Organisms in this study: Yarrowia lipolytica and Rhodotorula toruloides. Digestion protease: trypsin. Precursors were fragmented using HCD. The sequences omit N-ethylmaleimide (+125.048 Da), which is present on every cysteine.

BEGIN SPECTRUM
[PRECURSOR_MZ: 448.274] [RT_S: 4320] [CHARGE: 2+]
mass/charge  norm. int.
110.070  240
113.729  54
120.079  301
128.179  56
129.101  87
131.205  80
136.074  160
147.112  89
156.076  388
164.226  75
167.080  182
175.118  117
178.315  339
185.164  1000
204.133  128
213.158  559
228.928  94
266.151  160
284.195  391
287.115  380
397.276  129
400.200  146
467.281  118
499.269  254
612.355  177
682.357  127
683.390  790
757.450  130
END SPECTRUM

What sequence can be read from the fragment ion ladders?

The precursor's neutral mass is 894.533 Da, given m/z 448.274 and charge 2+.

The y ladder begins at 19.018 (water plus a proton) and is read from the C-terminus:
y1 156.076: +137.058 = H
y2 287.115: +131.039 = M
y3 400.200: +113.085 = L/I
y4 499.269: +99.069 = V
y5 612.355: +113.086 = L/I
y6 683.390: +71.035 = A
MH+ - last y ion: 212.15 = a gap, perhaps L/I + V

Here is the b series, read from the N-terminus and starting from a proton (1.007):
b2 213.158: +212.151 = a gap, perhaps L/I + V
b3 284.195: +71.037 = A
b4 397.276: +113.081 = L/I

So far the sequence reads [212.151 Da]ALVLMH, with masses in place of the unread parts. Read L as L or I.

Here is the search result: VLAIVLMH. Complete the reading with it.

212.151: VL, 212.152 by calculation
Peptide mass: 894.536 Da (calculated).

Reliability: near certain, 99%
Matched peaks: 110.070 H immonium, 156.076 y1, 185.164 a2, 213.158 b2, 284.195 b3, 287.115 y2, 397.276 b4, 400.200 y3, 499.269 y4, 612.355 y5, 683.390 y6